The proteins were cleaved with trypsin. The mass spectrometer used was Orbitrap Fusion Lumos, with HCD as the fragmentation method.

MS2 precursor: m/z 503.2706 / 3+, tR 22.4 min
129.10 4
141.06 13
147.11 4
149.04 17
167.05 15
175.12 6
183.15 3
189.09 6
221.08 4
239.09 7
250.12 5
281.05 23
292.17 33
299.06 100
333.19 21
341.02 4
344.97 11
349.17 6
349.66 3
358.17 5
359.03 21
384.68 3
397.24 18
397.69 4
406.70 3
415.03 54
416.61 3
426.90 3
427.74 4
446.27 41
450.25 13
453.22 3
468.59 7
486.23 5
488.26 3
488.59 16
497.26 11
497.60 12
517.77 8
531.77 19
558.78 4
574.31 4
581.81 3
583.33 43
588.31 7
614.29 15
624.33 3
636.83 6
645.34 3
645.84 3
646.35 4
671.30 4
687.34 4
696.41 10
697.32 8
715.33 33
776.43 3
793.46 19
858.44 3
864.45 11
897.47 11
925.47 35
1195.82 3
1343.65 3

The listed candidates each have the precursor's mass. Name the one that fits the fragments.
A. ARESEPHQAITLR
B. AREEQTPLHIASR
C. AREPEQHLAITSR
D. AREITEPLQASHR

B, i.e. AREEQTPLHIASR. Matched fragment ions of the b and y series: 1 for A, 16 for B, 1 for C and 1 for D.

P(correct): 0.99
Assigned peaks: 175.12 -> y1+; 333.19 -> y3+; 446.27 -> y4+; 583.33 -> y5+; 292.17 -> y5++; 696.41 -> y6+; 793.46 -> y7+; 397.24 -> y7++; 486.23 -> b4+; 614.29 -> b5+; 715.33 -> b6+; 358.17 -> b6++; 406.70 -> b7++; 925.47 -> b8+; 531.77 -> b9++; 588.31 -> b10++; 697.32 -> b6-H2O+; 349.17 -> b6-H2O++; 349.66 -> b6-NH3++; 397.69 -> b7-H2O++; 687.34 -> a6+; 897.47 -> a8+; 497.26 -> precursor-H2O+++; 497.60 -> precursor-NH3+++